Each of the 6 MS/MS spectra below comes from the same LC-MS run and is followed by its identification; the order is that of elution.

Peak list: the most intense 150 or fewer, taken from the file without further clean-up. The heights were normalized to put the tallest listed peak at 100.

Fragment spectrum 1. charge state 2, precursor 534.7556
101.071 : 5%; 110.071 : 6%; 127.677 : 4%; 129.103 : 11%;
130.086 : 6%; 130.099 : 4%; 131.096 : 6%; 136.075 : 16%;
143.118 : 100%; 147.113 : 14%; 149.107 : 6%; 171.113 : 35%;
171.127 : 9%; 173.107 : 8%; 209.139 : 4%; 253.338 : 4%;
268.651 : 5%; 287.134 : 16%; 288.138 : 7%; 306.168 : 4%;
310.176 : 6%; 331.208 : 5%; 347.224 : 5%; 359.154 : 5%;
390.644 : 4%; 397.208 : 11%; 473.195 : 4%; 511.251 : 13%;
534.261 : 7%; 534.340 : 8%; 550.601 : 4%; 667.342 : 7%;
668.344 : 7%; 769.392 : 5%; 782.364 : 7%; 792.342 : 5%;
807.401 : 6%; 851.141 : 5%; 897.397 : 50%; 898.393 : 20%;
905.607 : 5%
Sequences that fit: {"AVDDGVNSYK isolated at M+1": 0.99}
Annotated peaks: {"147.11": "y1+ +K", "310.18": "y2+ +Y", "397.21": "y3+ +S", "511.25": "y4+ +N", "667.34": "y6+ +GV", "782.36": "y7+ +D", "897.40": "y8+ +D", "171.11": "b2+ +AV", "129.10": "y1-H2O+", "130.09": "y1-NH3+", "143.12": "a2+", "136.08": "imm Y", "668.34": "y6+ M+1", "898.39": "y8+ M+1"}

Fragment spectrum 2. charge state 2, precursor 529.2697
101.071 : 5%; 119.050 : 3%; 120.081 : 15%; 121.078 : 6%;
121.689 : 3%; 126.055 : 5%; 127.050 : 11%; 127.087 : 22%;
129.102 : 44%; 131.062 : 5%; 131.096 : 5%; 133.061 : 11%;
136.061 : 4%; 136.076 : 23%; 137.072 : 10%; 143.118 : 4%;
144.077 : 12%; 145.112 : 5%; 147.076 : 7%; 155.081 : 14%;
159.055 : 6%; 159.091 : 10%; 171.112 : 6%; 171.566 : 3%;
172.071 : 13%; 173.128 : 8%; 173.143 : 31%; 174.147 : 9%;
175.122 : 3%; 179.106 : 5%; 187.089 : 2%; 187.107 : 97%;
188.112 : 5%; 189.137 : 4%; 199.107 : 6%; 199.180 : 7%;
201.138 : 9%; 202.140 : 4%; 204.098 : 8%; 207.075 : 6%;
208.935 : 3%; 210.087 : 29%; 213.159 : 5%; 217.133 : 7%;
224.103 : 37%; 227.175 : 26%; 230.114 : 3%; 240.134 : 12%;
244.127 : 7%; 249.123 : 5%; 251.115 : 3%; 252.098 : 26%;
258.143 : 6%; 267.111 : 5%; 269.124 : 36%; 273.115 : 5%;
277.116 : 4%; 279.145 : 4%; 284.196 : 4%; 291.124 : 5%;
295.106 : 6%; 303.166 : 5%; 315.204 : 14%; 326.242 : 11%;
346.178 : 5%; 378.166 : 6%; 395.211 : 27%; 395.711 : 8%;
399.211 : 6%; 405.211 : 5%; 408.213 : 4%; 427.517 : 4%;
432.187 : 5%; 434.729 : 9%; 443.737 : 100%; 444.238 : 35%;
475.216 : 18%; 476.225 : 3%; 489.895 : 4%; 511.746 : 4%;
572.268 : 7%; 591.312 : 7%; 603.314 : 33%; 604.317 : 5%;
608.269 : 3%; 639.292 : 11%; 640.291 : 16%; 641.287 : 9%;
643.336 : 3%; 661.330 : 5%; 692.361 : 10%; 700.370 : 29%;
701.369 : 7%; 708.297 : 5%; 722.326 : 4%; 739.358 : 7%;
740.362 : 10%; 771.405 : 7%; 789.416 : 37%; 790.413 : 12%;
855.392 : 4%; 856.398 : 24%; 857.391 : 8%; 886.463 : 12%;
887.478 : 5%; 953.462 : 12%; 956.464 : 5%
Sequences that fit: {"NGPPTFEKPA": 0.99}
Annotated peaks: {"187.11": "y2+ +PA", "315.20": "y3+ +K", "591.31": "y5+ +FE", "692.36": "y6+ +T", "789.42": "y7+ +P", "395.21": "y7++", "886.46": "y8+ +P", "443.74": "y8++", "172.07": "b2+ +NG", "269.12": "b3+ +P", "771.41": "y7-H2O+", "434.73": "y8-H2O++", "251.12": "b3-H2O+", "252.10": "b3-NH3+", "144.08": "a2+", "346.18": "internal PTF", "378.17": "internal TFE", "405.21": "internal FEK", "475.22": "internal PTFE", "572.27": "internal PPTFE", "603.31": "internal PTFEK", "700.37": "internal PPTFEK", "120.08": "imm F", "188.11": "y2+ M+1", "395.71": "y7++ M+1", "444.24": "y8++ M+1", "604.32": "internal PTFEK M+1", "701.37": "internal PPTFEK M+1", "790.41": "y7+ M+1"}

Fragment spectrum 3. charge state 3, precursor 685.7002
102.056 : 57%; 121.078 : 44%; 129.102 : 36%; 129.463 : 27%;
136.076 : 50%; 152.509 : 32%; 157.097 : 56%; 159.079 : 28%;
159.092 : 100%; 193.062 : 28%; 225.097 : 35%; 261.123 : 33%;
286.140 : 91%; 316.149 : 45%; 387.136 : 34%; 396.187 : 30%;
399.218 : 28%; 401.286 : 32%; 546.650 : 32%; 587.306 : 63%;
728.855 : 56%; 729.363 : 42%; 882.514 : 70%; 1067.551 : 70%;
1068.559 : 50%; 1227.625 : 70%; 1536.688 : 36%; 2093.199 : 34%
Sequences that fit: {"VGELSDIIDTESGSHIILR isolated at M+1": 0.90}
Annotated peaks: {"401.29": "y3+ +ILR", "882.51": "y8+", "1227.63": "y11+ +DTE", "157.10": "b2+ +VG", "286.14": "b3+ +E", "399.22": "b4+ +L", "129.10": "a2+", "316.15": "internal LSD", "102.06": "imm E"}

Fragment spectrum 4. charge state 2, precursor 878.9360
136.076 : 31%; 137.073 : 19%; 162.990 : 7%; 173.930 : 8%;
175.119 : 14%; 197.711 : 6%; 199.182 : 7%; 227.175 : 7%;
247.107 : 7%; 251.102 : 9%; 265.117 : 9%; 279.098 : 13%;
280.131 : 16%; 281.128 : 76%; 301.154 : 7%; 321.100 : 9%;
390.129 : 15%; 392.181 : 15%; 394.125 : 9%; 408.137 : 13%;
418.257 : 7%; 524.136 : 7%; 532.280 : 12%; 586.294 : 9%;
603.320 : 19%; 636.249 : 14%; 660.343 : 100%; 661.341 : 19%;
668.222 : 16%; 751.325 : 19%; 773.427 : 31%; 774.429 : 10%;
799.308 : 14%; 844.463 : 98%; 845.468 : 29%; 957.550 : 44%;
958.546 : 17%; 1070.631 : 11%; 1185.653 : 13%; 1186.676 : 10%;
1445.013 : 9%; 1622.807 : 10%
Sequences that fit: {"EYDYDLIAIGAGSGGVR isolated at M+1": 0.99}
Annotated peaks: {"175.12": "y1+ +R", "532.28": "y6+", "603.32": "y7+ +A", "660.34": "y8+ +G", "773.43": "y9+ +I", "844.46": "y10+ +A", "957.55": "y11+ +I", "1070.63": "y12+ +L", "1185.65": "y13+ +D", "408.14": "b3+ +EYD", "799.31": "b6+ +YDL", "586.29": "y7-NH3+", "390.13": "b3-H2O+", "668.22": "b5-H2O+", "265.12": "a2+", "199.18": "internal LI-CO", "227.18": "internal LI", "251.10": "internal YD-CO", "279.10": "internal YD", "392.18": "internal YDL", "394.13": "internal DYD", "136.08": "imm Y", "661.34": "y8+ M+1", "774.43": "y9+ M+1", "845.47": "y10+ M+1", "958.55": "y11+ M+1"}

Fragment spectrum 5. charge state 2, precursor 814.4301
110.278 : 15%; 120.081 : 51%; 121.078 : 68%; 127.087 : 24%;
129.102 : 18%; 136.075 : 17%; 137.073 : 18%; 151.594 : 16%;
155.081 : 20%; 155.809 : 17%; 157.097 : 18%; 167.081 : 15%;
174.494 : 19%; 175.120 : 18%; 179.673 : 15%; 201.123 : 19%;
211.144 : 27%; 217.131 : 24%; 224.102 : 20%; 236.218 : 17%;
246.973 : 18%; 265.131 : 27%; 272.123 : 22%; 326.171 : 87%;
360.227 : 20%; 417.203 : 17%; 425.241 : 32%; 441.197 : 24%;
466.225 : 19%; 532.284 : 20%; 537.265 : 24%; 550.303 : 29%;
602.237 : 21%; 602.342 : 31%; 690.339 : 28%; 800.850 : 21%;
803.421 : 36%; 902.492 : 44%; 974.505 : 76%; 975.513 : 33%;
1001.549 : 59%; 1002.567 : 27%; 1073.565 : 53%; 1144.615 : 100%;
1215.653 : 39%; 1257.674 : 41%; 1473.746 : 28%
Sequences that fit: {"GPSELAVTEAAWGLAR": 0.90, "DSPLDVVVINDTGGVK": 0.05}
The evidence is split between these peptides.
Annotated peaks, assuming the first: {"175.12": "y1+ +R", "602.34": "y5+", "974.51": "y9+", "1073.57": "y10+ +V", "1144.62": "y11+ +A", "1257.67": "y12+ +L", "1473.75": "y14+ +SE", "155.08": "b2+ +GP", "137.07": "b2-H2O+", "224.10": "b3-H2O+", "466.23": "b5-H2O+", "537.27": "b6-H2O+", "127.09": "a2+", "272.12": "internal EAA", "975.51": "y9+ M+1"}

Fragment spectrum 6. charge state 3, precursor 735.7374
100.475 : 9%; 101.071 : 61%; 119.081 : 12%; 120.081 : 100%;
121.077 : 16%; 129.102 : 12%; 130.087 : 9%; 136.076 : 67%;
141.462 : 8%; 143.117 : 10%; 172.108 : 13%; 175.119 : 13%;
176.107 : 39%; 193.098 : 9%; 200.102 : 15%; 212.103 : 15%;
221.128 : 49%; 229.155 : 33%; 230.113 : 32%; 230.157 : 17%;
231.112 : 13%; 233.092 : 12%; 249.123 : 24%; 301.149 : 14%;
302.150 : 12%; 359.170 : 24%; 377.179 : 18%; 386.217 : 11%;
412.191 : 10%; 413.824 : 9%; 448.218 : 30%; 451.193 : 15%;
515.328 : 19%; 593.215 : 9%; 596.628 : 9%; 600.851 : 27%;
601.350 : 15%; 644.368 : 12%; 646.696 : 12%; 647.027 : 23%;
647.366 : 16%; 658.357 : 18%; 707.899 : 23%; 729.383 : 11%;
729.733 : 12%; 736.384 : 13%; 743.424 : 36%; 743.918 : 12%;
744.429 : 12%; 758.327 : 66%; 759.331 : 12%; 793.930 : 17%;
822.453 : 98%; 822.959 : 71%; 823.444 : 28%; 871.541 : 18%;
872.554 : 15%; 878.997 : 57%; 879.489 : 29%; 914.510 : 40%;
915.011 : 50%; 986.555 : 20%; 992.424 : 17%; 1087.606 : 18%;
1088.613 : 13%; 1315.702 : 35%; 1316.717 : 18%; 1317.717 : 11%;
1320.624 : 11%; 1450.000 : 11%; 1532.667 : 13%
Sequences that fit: {"FTQALGTAVDLTDKVEGLGIR isolated at M+1": 0.99}
Annotated peaks: {"175.12": "y1+ +R", "515.33": "y5+", "644.37": "y6+ +E", "871.54": "y8+ +KV", "986.56": "y9+ +D", "1087.61": "y10+ +T", "600.85": "y11++ +L", "1315.70": "y12+ +D", "658.36": "y12++", "707.90": "y13++ +V", "743.42": "y14++ +A", "793.93": "y15++ +T", "822.45": "y16++ +G", "879.00": "y17++ +L", "914.51": "y18++ +A", "249.12": "b2+ +FT", "377.18": "b3+ +Q", "448.22": "b4+ +A", "231.11": "b2-H2O+", "359.17": "b3-H2O+", "221.13": "a2+", "729.38": "p-H2O+++", "729.73": "p-NH3+++", "172.11": "internal QA-CO", "200.10": "internal QA", "212.10": "internal TQ-H2O", "230.11": "internal TQ", "301.15": "internal TQA", "101.07": "imm Q", "120.08": "imm F", "601.35": "y11++ M+1", "822.96": "y16++ M+1", "915.01": "y18++ M+1", "1088.61": "y10+ M+1", "1316.72": "y12+ M+1", "1317.72": "y12+ M+2"}

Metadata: This one is from Physcomitrium patens. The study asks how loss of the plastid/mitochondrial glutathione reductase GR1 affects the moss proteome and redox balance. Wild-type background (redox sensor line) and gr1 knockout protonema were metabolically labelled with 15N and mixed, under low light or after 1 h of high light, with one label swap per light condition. Conditions of this sample: material: protonema; treatment: low light; mixed genotypes: wild type background (plastid roGFP2 sensor line) and gr1 knockout. Proteolytic enzyme: trypsin. For these measurements the instrument was Q Exactive and fragmentation was done by HCD.